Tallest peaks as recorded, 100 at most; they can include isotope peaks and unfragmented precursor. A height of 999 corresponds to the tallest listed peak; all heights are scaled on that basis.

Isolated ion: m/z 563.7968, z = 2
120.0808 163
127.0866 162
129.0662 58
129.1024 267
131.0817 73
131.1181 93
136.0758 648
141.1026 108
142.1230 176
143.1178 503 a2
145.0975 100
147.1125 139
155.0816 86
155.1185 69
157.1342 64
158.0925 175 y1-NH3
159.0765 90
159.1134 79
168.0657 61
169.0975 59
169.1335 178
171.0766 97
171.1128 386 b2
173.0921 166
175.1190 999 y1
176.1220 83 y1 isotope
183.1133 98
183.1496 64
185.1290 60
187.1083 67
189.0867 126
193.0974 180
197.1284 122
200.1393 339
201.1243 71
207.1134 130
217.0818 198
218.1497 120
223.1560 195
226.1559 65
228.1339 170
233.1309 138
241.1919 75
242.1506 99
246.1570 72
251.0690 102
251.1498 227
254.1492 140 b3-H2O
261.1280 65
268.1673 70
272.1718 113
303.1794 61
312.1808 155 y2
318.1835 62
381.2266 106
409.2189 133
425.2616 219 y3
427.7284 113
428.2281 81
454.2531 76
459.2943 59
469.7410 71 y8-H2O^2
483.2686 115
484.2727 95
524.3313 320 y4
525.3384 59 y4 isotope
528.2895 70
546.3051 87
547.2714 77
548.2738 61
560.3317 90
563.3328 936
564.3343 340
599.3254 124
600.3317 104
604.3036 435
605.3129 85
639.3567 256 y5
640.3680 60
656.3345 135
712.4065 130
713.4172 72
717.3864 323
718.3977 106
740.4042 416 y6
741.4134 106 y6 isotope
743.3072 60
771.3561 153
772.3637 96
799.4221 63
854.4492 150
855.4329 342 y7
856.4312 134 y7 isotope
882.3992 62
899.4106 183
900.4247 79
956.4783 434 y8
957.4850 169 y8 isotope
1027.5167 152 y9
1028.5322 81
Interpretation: VATDTDVLHR, confident, 99%
PTMs: none
Molecular formula: C47H79N15O17
Calculated monoisotopic mass: 1125.5778 Da
Bonds covered: 9 of 9
Protein: Uncharacterized protein (PTSG_04566, F2U7T2)
Likely interfering peptide: NLQDAMHAAR, charge 2, m/z 563.77; its peaks: 228.1339 (b2); 246.1570 (y2); 454.2531 (y4); 656.3345 (y6); 771.3561 (y7); 899.4106 (y8)

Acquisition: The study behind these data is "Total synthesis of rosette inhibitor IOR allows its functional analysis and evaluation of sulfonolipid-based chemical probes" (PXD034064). Cleaved with trypsin.